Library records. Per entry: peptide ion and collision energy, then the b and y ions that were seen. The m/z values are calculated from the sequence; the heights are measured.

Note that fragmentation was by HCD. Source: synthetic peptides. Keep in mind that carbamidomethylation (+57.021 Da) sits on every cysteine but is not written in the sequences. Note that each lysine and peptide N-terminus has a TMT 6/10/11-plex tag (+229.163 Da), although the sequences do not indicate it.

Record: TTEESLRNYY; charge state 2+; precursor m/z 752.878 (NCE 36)
182.081	80	y1+
331.218	320	b1+
345.145	120	y2+
432.266	190	b2+
523.788	519	b7++
561.308	509	b3+
580.809	270	b8++
615.289	150	y4+
662.341	390	b9++
690.351	789	b4+
728.373	100	y5+
777.383	999	b5+
815.405	480	y6+
890.467	430	b6+
944.447	380	y7+
1073.490	180	y8+
1174.537	380	y9+

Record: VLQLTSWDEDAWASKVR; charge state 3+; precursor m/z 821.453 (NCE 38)
175.119	380	y1+
274.187	60	y2+
329.239	849	b1+
359.742	30	y4++
395.261	40	y5++
442.323	579	b2+
488.301	110	y6++
523.819	599	y7++
570.381	999	b3+
581.333	70	y8++
631.445	40	y3+
645.854	170	y9++
683.465	440	b4+
703.367	20	y10++
718.477	180	y4+
784.513	290	b5+
789.514	290	y5+
796.407	60	y11++
839.923	50	y12++
871.545	230	b6+
946.989	60	y14++
975.594	190	y6+
1011.018	40	y15++
1046.631	410	y7+
1057.624	40	b7+
1067.560	70	y16++
1144.620	100	b16++
1161.658	160	y8+
1172.651	130	b8+
1290.700	170	y9+
1301.694	30	b9+
1405.727	180	y10+
1416.721	140	b10+
1487.758	50	b11+
1591.807	90	y11+
1678.839	120	y12+
1779.886	110	y13+
1892.970	40	y14+

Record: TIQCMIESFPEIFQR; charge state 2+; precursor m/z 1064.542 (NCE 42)
175.119	450	y1+
303.178	100	y2+
331.218	999	b1+
444.302	410	b2+
450.246	140	y3+
563.330	320	y4+
572.361	370	b3+
633.330	20	y10++
692.373	20	y5+
732.391	400	b4+
789.425	210	y6+
863.432	350	b5+
936.494	70	y7+
976.516	130	b6+
1023.526	180	y8+
1105.558	130	b7+
1152.568	70	y9+
1192.590	80	b8+
1265.652	60	y10+
1339.659	20	b9+
1396.693	40	y11+
1556.724	30	y12+
1684.782	10	y13+